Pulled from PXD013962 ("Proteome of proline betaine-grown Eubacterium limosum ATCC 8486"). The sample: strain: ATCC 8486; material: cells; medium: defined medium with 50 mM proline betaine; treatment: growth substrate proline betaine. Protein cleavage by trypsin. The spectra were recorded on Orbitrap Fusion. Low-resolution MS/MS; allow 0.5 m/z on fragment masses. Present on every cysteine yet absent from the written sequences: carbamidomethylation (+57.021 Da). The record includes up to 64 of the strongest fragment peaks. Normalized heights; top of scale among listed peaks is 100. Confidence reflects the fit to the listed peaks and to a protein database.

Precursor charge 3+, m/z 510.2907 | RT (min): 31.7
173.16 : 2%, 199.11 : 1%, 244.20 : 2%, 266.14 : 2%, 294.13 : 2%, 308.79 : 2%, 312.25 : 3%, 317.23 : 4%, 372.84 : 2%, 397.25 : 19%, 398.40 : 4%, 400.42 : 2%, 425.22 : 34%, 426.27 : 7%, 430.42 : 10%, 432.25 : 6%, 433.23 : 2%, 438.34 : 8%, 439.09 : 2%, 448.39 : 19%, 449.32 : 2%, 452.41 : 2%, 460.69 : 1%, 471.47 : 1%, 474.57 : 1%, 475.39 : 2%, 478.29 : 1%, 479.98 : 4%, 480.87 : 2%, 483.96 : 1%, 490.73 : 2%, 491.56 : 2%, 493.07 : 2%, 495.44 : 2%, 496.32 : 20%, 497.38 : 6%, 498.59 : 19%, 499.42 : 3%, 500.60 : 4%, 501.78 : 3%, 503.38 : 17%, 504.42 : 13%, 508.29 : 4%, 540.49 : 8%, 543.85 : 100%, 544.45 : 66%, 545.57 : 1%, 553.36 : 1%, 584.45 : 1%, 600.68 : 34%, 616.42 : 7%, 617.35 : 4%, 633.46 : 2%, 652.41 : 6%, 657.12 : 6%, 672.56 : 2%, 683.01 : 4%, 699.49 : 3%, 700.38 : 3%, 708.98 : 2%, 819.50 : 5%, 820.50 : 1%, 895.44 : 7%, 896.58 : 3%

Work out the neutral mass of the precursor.
The m/z less the proton mass (1.00728), all multiplied by 3, is 1527.850 Da.

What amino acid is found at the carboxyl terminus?
K = lysine.

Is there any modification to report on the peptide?
No, none.

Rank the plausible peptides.
ESLIAGVDKLADAVK (0.99)

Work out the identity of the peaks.
308.79: y6++, 312.25: b3-H2O+, 317.23: y3+, 372.84: y7++, 425.22: b4-H2O+, 426.27: b4-H2O+ iso1, 430.42: y8++, 432.25: y4+, 433.23: y4+ iso1, 448.39: b9-H2O++, 479.98: y9++, 496.32: b5-H2O+, 497.38: b5-H2O+ iso1, 503.38: y5+, 508.29: y10++, 543.85: y11++, 600.68: y12++, 616.42: y6+, 617.35: y6+ iso1, 652.41: b7-H2O+, 657.12: y13++

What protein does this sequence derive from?
Chaperonin GroEL (groEL, A0AAC9W3R0), residues 13 to 27 (shared; other genes: 1).

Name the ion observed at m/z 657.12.
m/z 657.12 is assigned as y13++, that is, the last 13 residues (LIAGVDKLADAVK), charge 2+.

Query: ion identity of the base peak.
You are looking at y11++ at m/z 543.85, which corresponds to the last 11 residues (AGVDKLADAVK), charge 2+.